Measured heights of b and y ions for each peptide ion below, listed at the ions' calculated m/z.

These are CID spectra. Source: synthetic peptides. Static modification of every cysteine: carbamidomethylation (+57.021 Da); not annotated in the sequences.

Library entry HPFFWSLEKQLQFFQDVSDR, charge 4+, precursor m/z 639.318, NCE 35
235.119, 0.010 "b2" | 290.146, 0.020 "y2" | 296.140, 0.020 "y5 2+" | 358.171, 0.010 "b5 2+" | 360.170, 0.060 "y6 2+" | 377.178, 0.240 "y3" |
391.534, 0.020 "b9 3+" | 401.687, 0.020 "b6 2+" | 433.704, 0.090 "y7 2+" | 434.221, 0.050 "b10 3+" | 458.229, 0.020 "b7 2+" | 471.915, 0.050 "b11 3+" |
476.246, 0.150 "y4" | 504.260, 0.020 "y12 3+" | 507.238, 0.110 "y8 2+" | 514.602, 0.150 "b12 3+" | 522.751, 0.030 "b8 2+" | 529.256, 0.020 "b4" |
547.274, 0.030 "y13 3+" | 563.624, 0.200 "b13 3+" | 571.267, 0.030 "y9 2+" | 586.798, 0.020 "b9 2+" | 591.273, 0.430 "y5" | 612.647, 0.160 "b14 3+" |
613.979, 0.040 "y15 3+" | 627.809, 0.070 "y10 2+" | 650.827, 0.020 "b10 2+" | 655.333, 0.040 "b15 3+" | 693.676, 0.210 "b16 3+" | 707.369, 0.230 "b11 2+" |
715.335, 0.040 "b5" | 719.332, 0.390 "y6" | 726.698, 0.100 "b17 3+" | 755.886, 0.070 "y12 2+" | 771.399, 0.680 "b12 2+" | 774.051, 0.020 "y18 3+" |
794.051, 0.010 "b19 3+" | 802.367, 0.040 "b6" | 806.402, 0.010 "y19 3+" | 820.407, 0.050 "y13 2+" | 844.933, 1.000 "b13 2+" | 866.400, 0.080 "y7" |
876.949, 0.020 "y14 2+" | 915.451, 0.030 "b7" | 918.467, 0.240 "b14 2+" | 920.465, 0.030 "y15 2+" | 982.496, 0.070 "b15 2+" | 1013.469, 0.040 "y8" |
1040.010, 0.150 "b16 2+" | 1044.494, 0.050 "b8"

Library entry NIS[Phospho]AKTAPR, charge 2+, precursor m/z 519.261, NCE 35
175.119, 0.160 "y1" | 222.632, 0.010 "y4 2+" | 228.134, 0.060 "b2" | 272.172, 0.110 "y2" | 286.679, 0.040 "y5 2+" | 297.636, 0.420 "b5 2+" |
322.198, 0.030 "y6 2+" | 343.209, 0.130 "y3" | 348.160, 0.020 "b6 2+" | 395.133, 0.100 "b3" | 405.697, 0.240 "y7 2+" | 432.205, 0.080 "b8 2+" |
444.257, 0.260 "y4" | 462.239, 1.000 "y8 2+" | 466.170, 0.140 "b4" | 572.352, 0.130 "y5" | 594.265, 0.050 "b5" | 643.389, 0.540 "y6" |
695.312, 0.120 "b6" | 766.349, 0.070 "b7" | 810.387, 0.070 "y7" | 863.402, 0.050 "b8"

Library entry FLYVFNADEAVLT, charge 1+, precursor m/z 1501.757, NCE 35
784.403, 0.020 "b6" | 855.440, 0.030 "b7" | 970.467, 0.030 "b8" | 979.473, 0.010 "y9" | 1099.510, 0.090 "b9" | 1170.547, 0.330 "b10" |
1241.605, 0.060 "y11" | 1269.615, 1.000 "b11" | 1354.689, 0.030 "y12" | 1382.699, 0.900 "b12"